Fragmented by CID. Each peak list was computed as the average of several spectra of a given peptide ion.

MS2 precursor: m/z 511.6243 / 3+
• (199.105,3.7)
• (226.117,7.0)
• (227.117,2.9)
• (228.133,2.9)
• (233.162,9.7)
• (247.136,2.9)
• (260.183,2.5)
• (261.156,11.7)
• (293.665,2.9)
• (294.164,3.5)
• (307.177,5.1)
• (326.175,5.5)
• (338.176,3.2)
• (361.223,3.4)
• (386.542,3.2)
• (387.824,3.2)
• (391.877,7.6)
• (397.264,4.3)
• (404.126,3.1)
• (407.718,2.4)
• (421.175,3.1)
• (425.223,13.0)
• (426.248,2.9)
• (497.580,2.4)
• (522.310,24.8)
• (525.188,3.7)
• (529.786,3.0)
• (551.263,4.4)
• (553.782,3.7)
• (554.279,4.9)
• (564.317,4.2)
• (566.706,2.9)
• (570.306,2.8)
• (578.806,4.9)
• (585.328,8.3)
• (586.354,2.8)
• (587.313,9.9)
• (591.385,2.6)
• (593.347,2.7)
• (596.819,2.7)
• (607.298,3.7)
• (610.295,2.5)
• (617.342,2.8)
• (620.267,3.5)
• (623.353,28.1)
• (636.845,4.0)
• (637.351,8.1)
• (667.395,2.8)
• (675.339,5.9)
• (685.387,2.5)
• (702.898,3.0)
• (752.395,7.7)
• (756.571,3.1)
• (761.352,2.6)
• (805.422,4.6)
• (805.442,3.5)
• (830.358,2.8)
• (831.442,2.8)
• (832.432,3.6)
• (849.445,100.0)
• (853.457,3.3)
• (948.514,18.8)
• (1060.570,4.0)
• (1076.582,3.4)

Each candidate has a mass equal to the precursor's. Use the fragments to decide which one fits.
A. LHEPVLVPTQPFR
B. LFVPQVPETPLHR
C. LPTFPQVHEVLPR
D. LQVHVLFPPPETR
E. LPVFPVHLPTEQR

LFVPQVPETPLHR, option B. Ion types: b and y; matched: 0 for A, 11 for B, 1 for C, 1 for D and 1 for E.

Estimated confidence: high
Annotated peaks:
199.105: TP internal
226.117: PQ internal
228.133: QV internal
233.162: a2
247.136: FV internal
261.156: b2
294.164: y2-H2O
391.877: y10+++
425.223: y7++
522.310: y4
529.786: y9-H2O++
578.806: y10-NH3++
585.328: b5
587.313: y10++
623.353: y5
636.845: y11++
675.339: PETPLH internal
752.395: y6
831.442: y7-H2O
849.445: y7
948.514: y8
1076.582: y9